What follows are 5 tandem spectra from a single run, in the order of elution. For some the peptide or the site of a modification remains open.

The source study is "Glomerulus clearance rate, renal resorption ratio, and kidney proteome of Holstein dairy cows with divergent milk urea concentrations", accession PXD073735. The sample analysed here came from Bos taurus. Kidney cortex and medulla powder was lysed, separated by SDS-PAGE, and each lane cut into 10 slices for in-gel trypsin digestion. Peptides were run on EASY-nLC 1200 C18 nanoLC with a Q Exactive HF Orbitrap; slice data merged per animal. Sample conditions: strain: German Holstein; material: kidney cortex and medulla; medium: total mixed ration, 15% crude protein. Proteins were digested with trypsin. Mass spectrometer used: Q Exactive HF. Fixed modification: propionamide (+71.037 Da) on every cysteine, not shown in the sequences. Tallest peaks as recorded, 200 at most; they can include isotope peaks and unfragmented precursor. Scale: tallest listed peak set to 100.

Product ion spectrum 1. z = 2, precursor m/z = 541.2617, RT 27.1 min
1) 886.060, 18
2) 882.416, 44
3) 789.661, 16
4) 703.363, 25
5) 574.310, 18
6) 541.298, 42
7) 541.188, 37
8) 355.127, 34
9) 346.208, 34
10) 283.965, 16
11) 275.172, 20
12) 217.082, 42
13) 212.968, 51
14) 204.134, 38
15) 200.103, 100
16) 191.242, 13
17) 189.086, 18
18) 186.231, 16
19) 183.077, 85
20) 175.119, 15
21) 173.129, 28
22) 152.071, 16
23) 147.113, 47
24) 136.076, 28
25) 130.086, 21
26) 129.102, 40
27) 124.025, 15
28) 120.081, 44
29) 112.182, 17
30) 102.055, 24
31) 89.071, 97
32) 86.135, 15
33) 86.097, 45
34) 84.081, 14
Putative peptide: no confident match
Measured neutral mass: 1080.509 Da

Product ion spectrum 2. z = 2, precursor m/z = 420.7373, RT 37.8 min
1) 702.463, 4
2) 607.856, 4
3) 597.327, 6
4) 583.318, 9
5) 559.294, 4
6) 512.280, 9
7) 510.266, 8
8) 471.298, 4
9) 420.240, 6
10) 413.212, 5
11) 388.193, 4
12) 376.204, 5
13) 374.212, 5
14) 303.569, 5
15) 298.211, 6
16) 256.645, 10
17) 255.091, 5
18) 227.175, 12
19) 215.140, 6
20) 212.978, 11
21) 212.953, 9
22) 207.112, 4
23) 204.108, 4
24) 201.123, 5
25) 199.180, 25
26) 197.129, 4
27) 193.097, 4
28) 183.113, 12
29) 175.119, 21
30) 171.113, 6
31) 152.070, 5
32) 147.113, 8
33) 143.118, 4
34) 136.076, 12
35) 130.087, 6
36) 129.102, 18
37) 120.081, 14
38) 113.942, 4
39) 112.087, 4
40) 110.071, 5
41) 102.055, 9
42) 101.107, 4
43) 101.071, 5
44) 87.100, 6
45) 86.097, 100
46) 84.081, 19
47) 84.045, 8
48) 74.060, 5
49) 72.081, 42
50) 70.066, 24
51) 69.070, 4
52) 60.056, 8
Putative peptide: none found
Measured neutral mass: 839.460 Da

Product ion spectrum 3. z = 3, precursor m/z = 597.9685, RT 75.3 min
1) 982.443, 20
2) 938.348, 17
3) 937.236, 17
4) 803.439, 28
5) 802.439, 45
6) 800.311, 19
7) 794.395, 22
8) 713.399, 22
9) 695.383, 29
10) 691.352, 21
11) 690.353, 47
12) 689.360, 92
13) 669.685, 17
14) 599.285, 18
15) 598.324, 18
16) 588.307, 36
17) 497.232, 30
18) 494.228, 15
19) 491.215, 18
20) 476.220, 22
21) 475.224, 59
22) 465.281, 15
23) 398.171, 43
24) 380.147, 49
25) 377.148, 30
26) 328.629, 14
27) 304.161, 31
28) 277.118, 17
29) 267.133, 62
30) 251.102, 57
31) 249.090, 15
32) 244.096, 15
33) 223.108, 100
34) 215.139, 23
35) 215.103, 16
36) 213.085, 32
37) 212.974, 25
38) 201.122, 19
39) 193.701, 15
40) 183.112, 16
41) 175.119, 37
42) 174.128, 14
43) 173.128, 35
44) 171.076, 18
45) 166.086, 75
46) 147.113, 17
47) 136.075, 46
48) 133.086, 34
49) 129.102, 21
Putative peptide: unidentified
Measured neutral mass: 1790.884 Da

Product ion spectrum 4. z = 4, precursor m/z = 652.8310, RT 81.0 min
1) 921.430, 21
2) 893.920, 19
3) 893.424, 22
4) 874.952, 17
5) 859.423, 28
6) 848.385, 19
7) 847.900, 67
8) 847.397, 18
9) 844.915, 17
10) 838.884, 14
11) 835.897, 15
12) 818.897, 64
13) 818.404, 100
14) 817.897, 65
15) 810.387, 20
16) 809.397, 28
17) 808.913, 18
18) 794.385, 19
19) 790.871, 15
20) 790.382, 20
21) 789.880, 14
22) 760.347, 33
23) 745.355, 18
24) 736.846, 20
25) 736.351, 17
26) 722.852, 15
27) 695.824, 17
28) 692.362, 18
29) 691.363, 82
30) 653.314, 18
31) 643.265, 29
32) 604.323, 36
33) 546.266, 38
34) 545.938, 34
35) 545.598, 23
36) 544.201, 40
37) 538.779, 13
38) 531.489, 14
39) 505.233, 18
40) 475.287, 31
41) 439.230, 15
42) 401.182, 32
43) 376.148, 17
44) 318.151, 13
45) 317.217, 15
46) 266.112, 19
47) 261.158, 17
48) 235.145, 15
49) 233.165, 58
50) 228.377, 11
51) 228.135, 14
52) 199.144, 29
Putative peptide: unidentified
Measured neutral mass: 2607.295 Da

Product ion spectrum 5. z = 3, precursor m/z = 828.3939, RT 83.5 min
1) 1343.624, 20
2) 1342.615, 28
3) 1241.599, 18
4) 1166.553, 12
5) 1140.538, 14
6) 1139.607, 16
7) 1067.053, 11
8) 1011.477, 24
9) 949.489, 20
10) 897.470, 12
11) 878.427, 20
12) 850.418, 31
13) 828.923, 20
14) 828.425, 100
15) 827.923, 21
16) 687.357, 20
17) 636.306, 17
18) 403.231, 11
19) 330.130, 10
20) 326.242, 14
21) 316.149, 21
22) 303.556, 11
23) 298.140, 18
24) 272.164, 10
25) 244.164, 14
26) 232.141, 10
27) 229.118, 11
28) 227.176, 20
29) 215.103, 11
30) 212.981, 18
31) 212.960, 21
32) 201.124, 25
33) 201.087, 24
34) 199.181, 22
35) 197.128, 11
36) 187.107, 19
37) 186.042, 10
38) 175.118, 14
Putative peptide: unidentified
Measured neutral mass: 2482.160 Da